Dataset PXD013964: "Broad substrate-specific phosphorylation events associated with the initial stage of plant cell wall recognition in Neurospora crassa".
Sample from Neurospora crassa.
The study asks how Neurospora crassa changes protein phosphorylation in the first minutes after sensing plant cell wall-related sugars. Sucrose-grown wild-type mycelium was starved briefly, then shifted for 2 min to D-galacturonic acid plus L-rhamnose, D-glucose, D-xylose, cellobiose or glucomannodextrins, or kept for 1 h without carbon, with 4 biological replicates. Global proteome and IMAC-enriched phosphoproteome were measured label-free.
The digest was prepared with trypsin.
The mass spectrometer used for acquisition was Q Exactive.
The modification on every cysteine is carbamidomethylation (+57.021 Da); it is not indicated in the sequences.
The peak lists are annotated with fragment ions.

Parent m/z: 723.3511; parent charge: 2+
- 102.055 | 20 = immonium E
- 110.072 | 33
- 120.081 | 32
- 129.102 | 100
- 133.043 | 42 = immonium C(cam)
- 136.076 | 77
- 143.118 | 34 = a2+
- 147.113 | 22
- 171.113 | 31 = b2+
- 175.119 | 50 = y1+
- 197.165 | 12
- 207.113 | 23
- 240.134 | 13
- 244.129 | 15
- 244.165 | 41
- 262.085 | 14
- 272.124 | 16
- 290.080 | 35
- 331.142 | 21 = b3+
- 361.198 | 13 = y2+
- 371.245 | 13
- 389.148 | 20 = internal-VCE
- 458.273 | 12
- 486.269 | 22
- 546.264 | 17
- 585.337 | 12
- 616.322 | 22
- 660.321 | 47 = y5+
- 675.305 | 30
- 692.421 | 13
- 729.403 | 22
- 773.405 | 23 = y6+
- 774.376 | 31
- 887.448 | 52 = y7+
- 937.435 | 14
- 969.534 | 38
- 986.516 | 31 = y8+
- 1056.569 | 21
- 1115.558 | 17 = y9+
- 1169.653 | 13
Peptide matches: {"AVCEVNLGNQWR": "99%"}
Modified residues: only the fixed ones
Elemental formula: C61H96N20O19S
Calculated mass: 1444.6881 Da
Mass error: -0.3 ppm
Matched intensity: 36%
Source protein: FAR1 domain-containing protein (NCU07855, Q7SBV3)
Precursor neutral mass: 1444.688 Da
Order not shown by the fragments: A1-V2, G8-Q10